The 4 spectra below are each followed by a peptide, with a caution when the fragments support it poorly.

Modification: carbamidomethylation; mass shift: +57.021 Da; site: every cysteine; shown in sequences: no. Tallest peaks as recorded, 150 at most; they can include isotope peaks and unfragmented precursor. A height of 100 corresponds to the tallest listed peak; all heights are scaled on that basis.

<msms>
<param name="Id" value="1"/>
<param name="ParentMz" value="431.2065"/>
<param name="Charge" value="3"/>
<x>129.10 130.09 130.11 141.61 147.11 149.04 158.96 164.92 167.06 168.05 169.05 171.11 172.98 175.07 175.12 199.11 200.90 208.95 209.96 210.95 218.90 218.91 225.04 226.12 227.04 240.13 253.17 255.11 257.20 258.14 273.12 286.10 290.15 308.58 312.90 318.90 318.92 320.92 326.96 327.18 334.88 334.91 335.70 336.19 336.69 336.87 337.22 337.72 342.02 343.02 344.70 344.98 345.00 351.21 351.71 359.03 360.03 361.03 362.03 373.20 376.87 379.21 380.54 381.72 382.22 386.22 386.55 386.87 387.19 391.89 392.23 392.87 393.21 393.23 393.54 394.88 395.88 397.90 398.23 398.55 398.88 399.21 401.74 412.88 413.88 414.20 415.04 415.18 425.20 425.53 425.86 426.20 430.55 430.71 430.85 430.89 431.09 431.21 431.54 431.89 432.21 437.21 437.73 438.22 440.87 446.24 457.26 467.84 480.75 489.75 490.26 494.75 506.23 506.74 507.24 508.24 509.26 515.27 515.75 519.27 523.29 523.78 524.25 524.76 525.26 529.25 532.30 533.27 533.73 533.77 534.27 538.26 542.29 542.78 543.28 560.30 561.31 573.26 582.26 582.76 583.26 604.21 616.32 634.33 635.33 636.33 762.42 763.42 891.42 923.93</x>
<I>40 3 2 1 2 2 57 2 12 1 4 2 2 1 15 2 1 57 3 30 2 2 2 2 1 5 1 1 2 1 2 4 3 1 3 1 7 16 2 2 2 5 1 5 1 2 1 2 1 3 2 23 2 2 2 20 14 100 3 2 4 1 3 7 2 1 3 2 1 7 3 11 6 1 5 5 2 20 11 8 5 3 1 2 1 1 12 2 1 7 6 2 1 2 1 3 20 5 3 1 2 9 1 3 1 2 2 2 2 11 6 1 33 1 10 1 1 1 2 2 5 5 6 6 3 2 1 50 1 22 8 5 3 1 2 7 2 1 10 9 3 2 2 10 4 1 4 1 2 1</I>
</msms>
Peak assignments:
| m/z | ion |
|---|---|
| 175.12 | y(1) +R |
| 290.15 | y(2) +D |
| 437.21 | y(3) +F |
| 604.21 | y(4) +S[+79.9663] |
| 582.26 | y(9)^2 |
| 560.30 | b(5) |
| 344.70 | b(6)^2 +K |
| 273.12 | y(2)-NH3 |
| 506.23 | y(4)-H3PO4 |
| 634.33 | y(5)-H3PO4 |
| 762.42 | y(6)-H3PO4 |
| 381.72 | y(6)-H3PO4^2 |
| 446.24 | y(7)-H3PO4^2 |
| 489.75 | y(8)-H3PO4^2 |
| 533.27 | y(9)-H3PO4^2 |
| 199.11 | b(2)-NH3 |
| 414.20 | b(4)-H2O |
| 415.18 | b(4)-NH3 |
| 542.29 | b(5)-H2O |
| 543.28 | b(5)-NH3 |
| 335.70 | b(6)-H2O^2 |
| 336.19 | b(6)-NH3^2 |
| 379.21 | b(7)-H3PO4^2 |
| 398.55 | precursor-H3PO4^3 |
| 425.20 | precursor-H2O^3 |
| 425.53 | precursor-NH3^3 |
| 431.21 | precursor^3 |
| 432.21 | int SSEK |
| 336.69 | b(6)-NH3^2+i |
| 382.22 | y(6)-H3PO4^2+i |
| 398.88 | precursor-H3PO4^3+i |
| 399.21 | precursor-H3PO4^3+2i |
| 425.86 | precursor-NH3^3+i |
| 426.20 | precursor-NH3^3+2i |
| 431.54 | precursor^3+i |
| 438.22 | y(3)+i |
| 490.26 | y(8)-H3PO4^2+i |
| 507.24 | y(4)-H3PO4+i |
| 508.24 | y(4)-H3PO4+2i |
| 533.77 | y(9)-H3PO4^2+i |
| 534.27 | y(9)-H3PO4^2+2i |
| 561.31 | b(5)+i |
| 582.76 | y(9)^2+i |
| 583.26 | y(9)^2+2i |
| 635.33 | y(5)-H3PO4+i |
| 636.33 | y(5)-H3PO4+2i |
| 763.42 | y(6)-H3PO4+i |
Call: KSSEKKS[+79.9663]FDR, 0.99

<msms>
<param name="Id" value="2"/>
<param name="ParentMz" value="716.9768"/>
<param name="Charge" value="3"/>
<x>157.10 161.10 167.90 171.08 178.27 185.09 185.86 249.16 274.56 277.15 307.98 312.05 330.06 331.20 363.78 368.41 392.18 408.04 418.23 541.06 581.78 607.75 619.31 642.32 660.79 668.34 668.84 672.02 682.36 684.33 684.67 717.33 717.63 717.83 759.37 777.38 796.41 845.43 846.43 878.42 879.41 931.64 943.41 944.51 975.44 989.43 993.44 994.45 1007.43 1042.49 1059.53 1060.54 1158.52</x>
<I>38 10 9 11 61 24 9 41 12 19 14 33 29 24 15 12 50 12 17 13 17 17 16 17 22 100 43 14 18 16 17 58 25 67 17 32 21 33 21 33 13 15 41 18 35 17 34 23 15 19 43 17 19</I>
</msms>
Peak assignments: no ion series assigned
Call: no peptide assigned

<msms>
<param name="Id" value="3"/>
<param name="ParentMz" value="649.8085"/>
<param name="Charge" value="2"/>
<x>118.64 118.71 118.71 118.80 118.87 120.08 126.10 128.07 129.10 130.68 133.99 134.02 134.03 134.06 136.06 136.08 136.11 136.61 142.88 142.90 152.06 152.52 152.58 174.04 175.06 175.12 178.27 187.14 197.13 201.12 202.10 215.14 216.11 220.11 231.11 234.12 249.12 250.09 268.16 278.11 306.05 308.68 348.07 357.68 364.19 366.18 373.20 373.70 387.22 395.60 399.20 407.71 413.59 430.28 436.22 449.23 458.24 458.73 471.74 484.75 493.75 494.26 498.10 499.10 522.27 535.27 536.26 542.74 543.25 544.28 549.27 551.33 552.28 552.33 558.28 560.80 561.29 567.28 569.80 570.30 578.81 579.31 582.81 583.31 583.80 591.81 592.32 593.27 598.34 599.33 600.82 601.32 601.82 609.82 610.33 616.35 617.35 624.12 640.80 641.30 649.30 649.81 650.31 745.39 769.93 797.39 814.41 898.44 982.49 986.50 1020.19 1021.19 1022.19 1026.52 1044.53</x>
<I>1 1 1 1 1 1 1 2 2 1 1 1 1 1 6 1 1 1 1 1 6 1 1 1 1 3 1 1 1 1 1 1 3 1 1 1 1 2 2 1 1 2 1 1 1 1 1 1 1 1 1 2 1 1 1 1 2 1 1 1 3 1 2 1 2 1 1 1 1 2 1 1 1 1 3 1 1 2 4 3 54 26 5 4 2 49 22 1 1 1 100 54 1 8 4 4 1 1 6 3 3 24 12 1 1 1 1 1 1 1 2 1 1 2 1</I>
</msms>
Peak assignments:
| m/z | ion |
|---|---|
| 175.12 | y(1) +R |
| 616.35 | y(5) |
| 308.68 | y(5)^2 |
| 745.39 | y(6) +E |
| 373.20 | y(6)^2 |
| 542.74 | y(9)^2 +ATS[+79.9663] |
| 593.27 | y(10)^2 +T |
| 215.14 | b(2) +LT |
| 387.22 | b(4) +AT |
| 598.34 | y(5)-H2O |
| 599.33 | y(5)-NH3 |
| 364.19 | y(6)-H2O^2 |
| 814.41 | y(7)-H3PO4 |
| 407.71 | y(7)-H3PO4^2 |
| 458.24 | y(8)-H3PO4^2 |
| 986.50 | y(9)-H3PO4 |
| 493.75 | y(9)-H3PO4^2 |
| 544.28 | y(10)-H3PO4^2 |
| 197.13 | b(2)-H2O |
| 268.16 | b(3)-H2O |
| 1026.52 | b(10)-H3PO4 |
| 187.14 | a(2) |
| 600.82 | precursor-H3PO4^2 |
| 640.80 | precursor-H2O^2 |
| 649.81 | precursor^2 |
| 373.70 | y(6)^2+i |
| 458.73 | y(8)-H3PO4^2+i |
| 494.26 | y(9)-H3PO4^2+i |
| 601.32 | precursor-H3PO4^2+i |
| 601.82 | precursor-H3PO4^2+2i |
| 617.35 | y(5)+i |
| 641.30 | precursor-H2O^2+i |
| 650.31 | precursor^2+i |
Call: LTATS[+79.9663]EPTSRR, 0.95

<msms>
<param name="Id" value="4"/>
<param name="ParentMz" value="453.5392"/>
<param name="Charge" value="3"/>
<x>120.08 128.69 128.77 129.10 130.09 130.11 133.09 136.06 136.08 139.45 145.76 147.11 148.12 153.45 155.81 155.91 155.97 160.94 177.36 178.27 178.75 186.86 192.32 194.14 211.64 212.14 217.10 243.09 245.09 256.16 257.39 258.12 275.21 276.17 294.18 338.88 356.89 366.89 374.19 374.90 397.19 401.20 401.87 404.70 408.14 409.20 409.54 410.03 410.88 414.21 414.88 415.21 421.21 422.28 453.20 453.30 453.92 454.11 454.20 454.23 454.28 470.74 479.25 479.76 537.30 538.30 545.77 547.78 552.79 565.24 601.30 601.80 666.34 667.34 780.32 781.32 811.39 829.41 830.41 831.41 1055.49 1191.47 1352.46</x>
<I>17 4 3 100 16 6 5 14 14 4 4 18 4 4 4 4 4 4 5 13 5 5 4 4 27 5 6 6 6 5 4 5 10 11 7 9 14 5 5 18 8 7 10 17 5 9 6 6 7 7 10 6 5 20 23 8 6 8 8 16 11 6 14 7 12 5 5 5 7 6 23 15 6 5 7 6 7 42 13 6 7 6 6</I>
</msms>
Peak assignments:
| m/z | ion |
|---|---|
| 147.11 | y(1) +K |
| 275.21 | y(2) +K |
| 422.28 | y(3) +F |
| 211.64 | y(3)^2 |
| 537.30 | y(4) +D |
| 666.34 | y(5) +E |
| 829.41 | y(6) +Y |
| 479.25 | y(7)^2 +K |
| 552.79 | y(8)^2 +F |
| 129.10 | y(1)-H2O |
| 130.09 | y(1)-NH3 |
| 811.39 | y(6)-H2O |
| 470.74 | y(7)-NH3^2 |
| 408.14 | int YED |
| 421.21 | int KYE |
| 120.08 | Imm-F |
| 136.08 | Imm-Y |
| 130.11 | y(1)-H2O+i |
| 148.12 | y(1)+i |
| 212.14 | y(3)^2+i |
| 479.76 | y(7)^2+i |
| 538.30 | y(4)+i |
| 830.41 | y(6)+i |
| 831.41 | y(6)+2i |
Call: S[+79.9663]SFKYEDFKK, 0.60; else SS[+79.9663]FKYEDFKK, 0.35
Positional isomers that this scan does not fully resolve.

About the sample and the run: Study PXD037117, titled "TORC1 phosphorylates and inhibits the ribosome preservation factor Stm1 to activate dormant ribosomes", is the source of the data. Species in the dataset: Saccharomyces cerevisiae and Homo sapiens. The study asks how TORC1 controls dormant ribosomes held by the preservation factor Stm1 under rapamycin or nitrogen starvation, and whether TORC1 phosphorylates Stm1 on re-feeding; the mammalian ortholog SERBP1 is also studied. The mass spectrometer used for acquisition was Orbitrap Fusion Lumos.